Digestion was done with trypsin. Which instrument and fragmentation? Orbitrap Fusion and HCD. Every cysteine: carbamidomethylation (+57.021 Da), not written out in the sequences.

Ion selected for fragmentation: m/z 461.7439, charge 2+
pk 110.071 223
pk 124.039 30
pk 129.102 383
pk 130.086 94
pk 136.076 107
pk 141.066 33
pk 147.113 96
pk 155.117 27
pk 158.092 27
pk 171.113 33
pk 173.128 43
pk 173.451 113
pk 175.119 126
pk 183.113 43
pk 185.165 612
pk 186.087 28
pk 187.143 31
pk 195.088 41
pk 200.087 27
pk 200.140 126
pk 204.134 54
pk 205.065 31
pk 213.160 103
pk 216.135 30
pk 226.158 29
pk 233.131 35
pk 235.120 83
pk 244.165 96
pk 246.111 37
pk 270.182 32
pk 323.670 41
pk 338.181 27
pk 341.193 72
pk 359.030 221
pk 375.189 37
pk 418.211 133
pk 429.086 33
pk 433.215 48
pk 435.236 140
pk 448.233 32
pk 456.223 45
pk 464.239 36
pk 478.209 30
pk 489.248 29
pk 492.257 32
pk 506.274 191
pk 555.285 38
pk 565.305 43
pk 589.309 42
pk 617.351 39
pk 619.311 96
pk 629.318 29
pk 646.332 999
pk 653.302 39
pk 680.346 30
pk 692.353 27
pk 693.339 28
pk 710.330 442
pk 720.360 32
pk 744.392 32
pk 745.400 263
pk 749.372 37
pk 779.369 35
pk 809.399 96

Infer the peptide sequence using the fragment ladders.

The 2+ precursor ion, m/z 461.7439, has neutral mass 921.473 Da.

The y series goes from the C-terminus, and its starting value is water plus a proton (19.018):
y1 175.119: +156.101 = R
y2 338.181: +163.062 = Y
y3 435.236: +97.055 = P
y4 506.274: +71.038 = A
y5 653.302: +147.028 = M(+15.99)
y6 710.330: +57.028 = G
y7 809.399: +99.069 = V
The whole peptide (MH+) lies 113.08 above the last y ion, matching L/I

The b ladder begins at 1.007 (a proton) and is read from the N-terminus:
b2 213.160: +212.153 = a gap that could be L/I + V
b3 270.182: +57.022 = G

Match: IVGM(+15.99)APYR, calculated mass 921.474 Da. The steps do not tell L from I, so the letters chosen there are not shown by the ladders.

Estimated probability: 0.99
Identified fragments: 646.332: y6-64, 185.165: a2, 710.330: y6, 745.400: y7-64, 506.274: y4, 435.236: y3, 418.211: y3-17, 175.119: y1, 136.076: Y immonium, 213.160: b2, 809.399: y7, 589.309: y5-64, 653.302: y5, 270.182: b3, 489.248: y4-17, 338.181: y2, 158.092: y1-17